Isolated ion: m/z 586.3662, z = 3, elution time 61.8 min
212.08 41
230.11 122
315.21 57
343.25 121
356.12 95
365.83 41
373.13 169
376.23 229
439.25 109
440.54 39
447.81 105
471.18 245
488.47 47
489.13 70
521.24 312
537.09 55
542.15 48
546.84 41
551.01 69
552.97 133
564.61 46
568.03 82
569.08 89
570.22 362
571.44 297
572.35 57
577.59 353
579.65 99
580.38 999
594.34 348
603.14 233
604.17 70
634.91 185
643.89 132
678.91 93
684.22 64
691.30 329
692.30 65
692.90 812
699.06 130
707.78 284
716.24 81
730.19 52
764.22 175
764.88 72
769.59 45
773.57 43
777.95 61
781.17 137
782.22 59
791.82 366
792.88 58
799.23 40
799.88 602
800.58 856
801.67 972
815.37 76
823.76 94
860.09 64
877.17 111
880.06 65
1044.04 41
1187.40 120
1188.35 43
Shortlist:
* (+229.16)-LQVPNVFK(+229.16)PTR | 0.99
Modified residues: a TMT 6/10/11-plex tag on the N-terminus and a TMT 6/10/11-plex tag on K8; Chemical formula: C76[13C]8H139N19[15N]2O19; Calculated monoisotopic mass: 1756.0765 Da; Source protein: Electroneutral sodium bicarbonate exchanger 1 (Slc4a8, Q8JZR6); Residues: 753-763; Taxon: Mus musculus
Peak assignments: y3 at 373.13; y4(2+) at 365.83; y5(2+) at 439.25; y8(2+) at 594.34; y9(2+) at 643.89; y10(2+) at 707.78; b1 at 343.25; b2 at 471.18; b3 at 570.22; b8(2+) at 692.90; b10(2+) at 791.82; y3-NH3 at 356.12; y9-H2O(2+) at 634.91; a1 at 315.21; p-H2O(3+) at 580.38

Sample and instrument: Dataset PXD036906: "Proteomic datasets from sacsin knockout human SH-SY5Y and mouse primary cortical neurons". Sample from Mus musculus. Proteins were digested with trypsin. Fragmentation used: CID. MS2 resolution: low (0.5 m/z tolerance).